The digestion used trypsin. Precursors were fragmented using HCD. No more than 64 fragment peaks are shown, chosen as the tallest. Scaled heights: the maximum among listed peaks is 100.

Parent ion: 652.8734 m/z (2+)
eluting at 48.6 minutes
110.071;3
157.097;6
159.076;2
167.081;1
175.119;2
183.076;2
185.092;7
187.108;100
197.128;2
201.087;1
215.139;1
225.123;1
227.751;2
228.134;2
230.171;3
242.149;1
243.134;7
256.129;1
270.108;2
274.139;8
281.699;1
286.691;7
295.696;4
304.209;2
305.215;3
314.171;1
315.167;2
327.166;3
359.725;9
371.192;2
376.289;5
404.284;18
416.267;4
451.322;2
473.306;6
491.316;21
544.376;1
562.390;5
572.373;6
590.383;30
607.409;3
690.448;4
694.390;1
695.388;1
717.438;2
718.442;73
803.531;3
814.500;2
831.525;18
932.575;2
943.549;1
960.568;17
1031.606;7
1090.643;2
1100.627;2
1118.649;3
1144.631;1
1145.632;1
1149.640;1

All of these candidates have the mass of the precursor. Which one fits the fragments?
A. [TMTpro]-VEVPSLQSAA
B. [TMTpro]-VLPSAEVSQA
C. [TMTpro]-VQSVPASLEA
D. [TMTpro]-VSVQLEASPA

The answer is D. b and y ions matched in the spectrum: 2 for A, 1 for B, 2 for C and 9 for D.

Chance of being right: 0.99
What each peak is: int. SP-CO at 157.097; int. AS at 159.076; int. SP-H2O at 167.081; int. EA-H2O at 183.076; int. SP at 185.092; y2 at 187.108; int. EA at 201.087; int. LE-CO at 215.139; int. LE-H2O at 225.123; int. VQ at 228.134; int. QL at 242.149; int. LE at 243.134; y3-H2O at 256.129; y3 at 274.139; tag ion at 305.215; int. LEA at 314.171; int. SVQ at 315.167; y4-H2O at 327.166; int. QLE at 371.192; a1 at 376.289; b1 at 404.284; b2-H2O at 473.306; b2 at 491.316; a3 at 562.390; b3-H2O at 572.373; b3 at 590.383; a4 at 690.448; b4 at 718.442; a5 at 803.531; b5-NH3 at 814.500; b5 at 831.525; a6 at 932.575; b6-NH3 at 943.549; b6 at 960.568; b7 at 1031.606; b8-H2O at 1100.627